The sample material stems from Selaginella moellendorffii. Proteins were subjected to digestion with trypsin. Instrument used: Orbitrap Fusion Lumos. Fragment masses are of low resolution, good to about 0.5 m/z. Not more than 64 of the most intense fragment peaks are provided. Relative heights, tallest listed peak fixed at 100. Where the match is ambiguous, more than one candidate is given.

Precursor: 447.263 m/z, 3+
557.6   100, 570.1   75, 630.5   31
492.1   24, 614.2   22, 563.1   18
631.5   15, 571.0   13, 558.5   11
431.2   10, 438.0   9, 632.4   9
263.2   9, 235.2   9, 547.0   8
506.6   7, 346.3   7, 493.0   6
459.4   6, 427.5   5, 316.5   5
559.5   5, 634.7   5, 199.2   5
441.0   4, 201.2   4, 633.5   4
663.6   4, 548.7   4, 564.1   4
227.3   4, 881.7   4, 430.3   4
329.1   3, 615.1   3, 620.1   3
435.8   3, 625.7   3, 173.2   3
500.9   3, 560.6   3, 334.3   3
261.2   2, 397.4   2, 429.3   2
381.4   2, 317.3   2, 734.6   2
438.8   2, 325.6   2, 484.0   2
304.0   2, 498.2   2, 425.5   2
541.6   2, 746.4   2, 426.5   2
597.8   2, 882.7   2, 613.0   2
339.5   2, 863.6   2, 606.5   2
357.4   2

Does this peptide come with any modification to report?
The answer is no.

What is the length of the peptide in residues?
Residues: 12.

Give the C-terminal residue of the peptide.
Residue: lysine (K).

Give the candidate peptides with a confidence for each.
1. LLLHEAGFLAQK (confidence 99%)

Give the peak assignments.
a(2) = 199.2, b(2) = 227.3, y(3) = 346.3, y(9)-H2O++ or y(9)-NH3++ = 492.1, y(9)++ = 500.9, y(10)++ = 557.6, y(11)++ = 614.2, y(6) = 663.6

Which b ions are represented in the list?
b2.

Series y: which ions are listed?
y3, y6, y9, y10 and y11.